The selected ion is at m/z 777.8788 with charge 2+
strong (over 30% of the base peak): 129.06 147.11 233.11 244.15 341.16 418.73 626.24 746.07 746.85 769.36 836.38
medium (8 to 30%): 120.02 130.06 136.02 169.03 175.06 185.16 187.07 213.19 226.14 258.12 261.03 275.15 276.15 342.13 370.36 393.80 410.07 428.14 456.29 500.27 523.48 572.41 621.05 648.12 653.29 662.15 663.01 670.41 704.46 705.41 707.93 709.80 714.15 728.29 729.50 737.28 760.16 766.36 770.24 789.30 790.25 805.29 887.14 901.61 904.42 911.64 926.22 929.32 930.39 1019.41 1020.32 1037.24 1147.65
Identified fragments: 341.16: y3, 233.11: a2, 129.06: y1-18, 244.15: y2, 147.11: y1, 626.24: y6, 261.03: b2, 766.36: b6, 226.14: y2-18, 1019.41: y9, 136.02: immonium Y, 789.30: y7, 904.42: y8, 704.46: y12(2+), 428.14: y4, 1147.65: y10, 929.32: b7
Call: M[Oxidation]IFKDDYPTSPPK
Probability: 99%
Molecular formula: C71H107N15O22S
Calculated mass: 1553.7436 Da
Share of listed intensity explained: 38%
Source protein: Dorsal interacting protein 4 (lwr, Q7KNM2)
Residues: 62-74
Protein's organism: Drosophila melanogaster
Neutral mass: 1553.743 Da
Residues the ladder does not order: P8-T9

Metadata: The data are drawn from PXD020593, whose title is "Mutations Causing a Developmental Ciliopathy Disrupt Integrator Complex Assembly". Organisms in this study: Drosophila melanogaster and Homo sapiens. Experimental condition: strain: S2. Proteins were digested with trypsin. Source instrument: Orbitrap Fusion. Fragment m/z values are accurate only to about 0.5.